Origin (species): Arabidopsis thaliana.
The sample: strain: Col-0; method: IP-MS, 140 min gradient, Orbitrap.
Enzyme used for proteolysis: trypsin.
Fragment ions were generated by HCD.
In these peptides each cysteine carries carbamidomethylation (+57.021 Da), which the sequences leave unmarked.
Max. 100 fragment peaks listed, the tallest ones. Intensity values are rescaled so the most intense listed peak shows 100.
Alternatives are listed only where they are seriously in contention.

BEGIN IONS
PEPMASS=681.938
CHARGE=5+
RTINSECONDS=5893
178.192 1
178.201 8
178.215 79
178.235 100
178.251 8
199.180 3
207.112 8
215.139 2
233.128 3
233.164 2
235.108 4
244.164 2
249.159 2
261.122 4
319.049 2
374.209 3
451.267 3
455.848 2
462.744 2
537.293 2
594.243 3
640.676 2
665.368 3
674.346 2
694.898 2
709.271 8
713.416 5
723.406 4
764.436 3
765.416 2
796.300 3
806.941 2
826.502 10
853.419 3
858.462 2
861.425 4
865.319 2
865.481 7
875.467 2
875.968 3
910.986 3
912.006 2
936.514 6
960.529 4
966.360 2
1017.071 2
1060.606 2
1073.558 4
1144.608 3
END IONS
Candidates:
1) RCYGGDSSTEPYIVAHNQLLAHATVVDLYR, secure
Molecular formula: C149H229N43O47S | Calculated mass: 3404.6572 Da | Share of listed intensity explained: 21% | Bonds covered: 15 of 29 | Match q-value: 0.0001 | Order not shown by the fragments: R1-G5, S8-Y12, N17-L20, V26-D27, L28-R30
Matched peaks: y3 = 451.267, y5 = 665.368, y6 = 764.436, y7 = 865.481, y8 = 936.514, y9 = 1073.558, y9++ = 537.293, y10 = 1144.608, y14++ = 806.941, y15++ = 875.467, y16++ = 910.986, y17++ = 960.529, y17+++ = 640.676, y18++ = 1017.071, b5 = 594.243, b6 = 709.271, b7 = 796.300, y6-NH3++ = 374.209, b8-H2O = 865.319, b9-H2O = 966.360, y15++ 13C = 875.968